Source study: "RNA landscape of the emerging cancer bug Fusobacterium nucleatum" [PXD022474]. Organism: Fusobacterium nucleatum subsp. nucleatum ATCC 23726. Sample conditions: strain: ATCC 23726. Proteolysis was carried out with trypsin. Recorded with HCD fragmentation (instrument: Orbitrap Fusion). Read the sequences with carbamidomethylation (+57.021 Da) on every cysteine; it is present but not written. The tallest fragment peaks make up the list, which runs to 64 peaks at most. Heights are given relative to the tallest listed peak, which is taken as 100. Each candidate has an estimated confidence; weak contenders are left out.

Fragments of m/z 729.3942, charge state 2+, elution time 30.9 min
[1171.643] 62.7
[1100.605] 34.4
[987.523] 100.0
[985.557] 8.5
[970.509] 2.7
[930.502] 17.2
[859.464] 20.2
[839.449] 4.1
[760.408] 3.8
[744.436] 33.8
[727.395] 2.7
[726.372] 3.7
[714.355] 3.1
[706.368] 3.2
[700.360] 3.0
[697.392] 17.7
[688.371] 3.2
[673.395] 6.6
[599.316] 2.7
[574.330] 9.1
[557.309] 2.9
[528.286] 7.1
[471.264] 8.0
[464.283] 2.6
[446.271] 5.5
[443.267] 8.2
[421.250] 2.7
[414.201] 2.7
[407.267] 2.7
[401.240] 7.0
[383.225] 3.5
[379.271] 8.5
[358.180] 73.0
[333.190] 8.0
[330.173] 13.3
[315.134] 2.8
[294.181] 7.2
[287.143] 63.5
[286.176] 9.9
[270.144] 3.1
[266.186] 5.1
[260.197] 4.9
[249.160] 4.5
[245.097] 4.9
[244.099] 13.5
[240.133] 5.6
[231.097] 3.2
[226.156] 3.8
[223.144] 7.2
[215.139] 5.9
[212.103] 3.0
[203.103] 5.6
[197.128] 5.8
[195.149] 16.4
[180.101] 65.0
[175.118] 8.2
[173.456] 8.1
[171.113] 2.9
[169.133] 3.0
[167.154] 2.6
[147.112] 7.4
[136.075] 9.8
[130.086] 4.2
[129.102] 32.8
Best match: [+26.0157]-IM[+15.9949]ALGADAVQLGTR 90%
Protein: Oxidoreductase, 2-nitropropane dioxygenase family protein (HMPREF0397_0307, D5RAS2)
Organism: Fusobacterium nucleatum
Observed mass: 1456.774 Da
Order not fixed by the main ion series: I1-M2, G12-T13
Identified fragments: 175.118 = y1, 333.190 = y3, 446.271 = y4, 574.330 = y5, 673.395 = y6, 744.436 = y7, 859.464 = y8, 930.502 = y9, 987.523 = y10, 1100.605 = y11, 1171.643 = y12, 287.143 = b2, 358.180 = b3, 471.264 = b4, 528.286 = b5, 714.355 = b7, 557.309 = y5-NH3, 223.144 = b2-CH4SO, 294.181 = b3-CH4SO, 407.267 = b4-CH4SO, 443.267 = a4, 697.392 = parent-CH4SO(2+), 171.113 = int(LG), 414.201 = int(DAVQ)